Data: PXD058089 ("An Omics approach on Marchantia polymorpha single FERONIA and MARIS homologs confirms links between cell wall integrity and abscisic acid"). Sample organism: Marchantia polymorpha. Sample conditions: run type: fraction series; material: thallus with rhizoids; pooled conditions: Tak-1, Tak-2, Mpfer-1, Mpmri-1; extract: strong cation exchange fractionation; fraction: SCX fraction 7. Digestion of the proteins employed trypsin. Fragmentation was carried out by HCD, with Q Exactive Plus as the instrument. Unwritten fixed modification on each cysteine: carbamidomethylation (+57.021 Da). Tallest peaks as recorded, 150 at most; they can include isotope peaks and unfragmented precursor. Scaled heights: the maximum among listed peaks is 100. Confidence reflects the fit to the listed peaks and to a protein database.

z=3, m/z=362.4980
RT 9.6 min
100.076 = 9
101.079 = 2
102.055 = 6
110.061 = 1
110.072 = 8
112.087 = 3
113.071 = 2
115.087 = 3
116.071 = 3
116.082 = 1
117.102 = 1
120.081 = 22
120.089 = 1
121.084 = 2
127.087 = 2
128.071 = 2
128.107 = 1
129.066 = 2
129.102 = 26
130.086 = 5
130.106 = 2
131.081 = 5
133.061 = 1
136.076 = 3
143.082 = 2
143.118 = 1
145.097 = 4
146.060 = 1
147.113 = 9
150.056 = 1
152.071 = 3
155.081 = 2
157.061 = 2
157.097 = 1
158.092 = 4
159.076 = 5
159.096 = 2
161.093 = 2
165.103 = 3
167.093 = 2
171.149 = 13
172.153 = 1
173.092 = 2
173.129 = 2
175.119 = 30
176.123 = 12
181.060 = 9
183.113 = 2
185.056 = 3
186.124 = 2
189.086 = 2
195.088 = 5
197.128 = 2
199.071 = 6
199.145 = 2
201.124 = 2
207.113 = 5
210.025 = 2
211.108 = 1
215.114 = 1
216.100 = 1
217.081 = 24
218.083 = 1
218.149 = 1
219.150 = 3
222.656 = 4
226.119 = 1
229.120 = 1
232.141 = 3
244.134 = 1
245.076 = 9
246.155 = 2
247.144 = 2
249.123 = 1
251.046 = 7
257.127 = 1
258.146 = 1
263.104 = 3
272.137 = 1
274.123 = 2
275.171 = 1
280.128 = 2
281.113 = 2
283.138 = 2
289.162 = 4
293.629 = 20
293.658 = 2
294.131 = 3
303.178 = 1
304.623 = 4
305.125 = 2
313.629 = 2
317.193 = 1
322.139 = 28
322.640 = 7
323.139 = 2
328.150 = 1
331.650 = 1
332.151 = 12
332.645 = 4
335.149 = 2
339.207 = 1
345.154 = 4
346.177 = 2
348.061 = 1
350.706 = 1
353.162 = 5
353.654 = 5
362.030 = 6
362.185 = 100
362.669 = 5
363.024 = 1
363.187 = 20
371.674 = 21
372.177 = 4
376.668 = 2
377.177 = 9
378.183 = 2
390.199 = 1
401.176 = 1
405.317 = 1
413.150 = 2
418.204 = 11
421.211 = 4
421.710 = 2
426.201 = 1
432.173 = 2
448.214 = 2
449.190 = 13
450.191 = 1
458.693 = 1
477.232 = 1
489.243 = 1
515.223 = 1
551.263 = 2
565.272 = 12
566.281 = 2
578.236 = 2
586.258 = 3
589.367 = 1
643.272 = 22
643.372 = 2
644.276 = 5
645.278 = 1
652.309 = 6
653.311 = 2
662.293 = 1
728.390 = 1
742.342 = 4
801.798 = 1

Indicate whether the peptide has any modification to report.
None to report.

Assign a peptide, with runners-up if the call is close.
DEVVGHNCR - confident, 99%

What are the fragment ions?
imm. E 102.06; imm. H 110.07; imm. R-17 112.09; y(1)-17 158.09; y(1) 175.12; a(2) 217.08; a(2) isotope 218.08; b(2) 245.08; y(4)^2+ 293.63; y(4)^2+ isotope 294.13; y(5)-17^2+ 313.63; y(5)^2+ 322.14; y(5)^2+ isotope 322.64; y(5)^2+ 2nd isotope 323.14; y(2) 335.15; y(6)^2+ 371.67; y(6)^2+ isotope 372.18; y(7)^2+ 421.21; y(7)^2+ isotope 421.71; y(3) 449.19; y(3) isotope 450.19; y(5) 643.27; y(5) isotope 644.28; y(5) 2nd isotope 645.28; y(6) 742.34

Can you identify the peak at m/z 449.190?
Assignment for m/z 449.190: y(3), i.e. the last 3 residues (NCR), charge 1+.

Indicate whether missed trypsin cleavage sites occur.
No missed sites.

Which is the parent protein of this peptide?
LOV domain-containing protein (AXG93_3242s1110, A0A176WHC9), residues 68 to 76.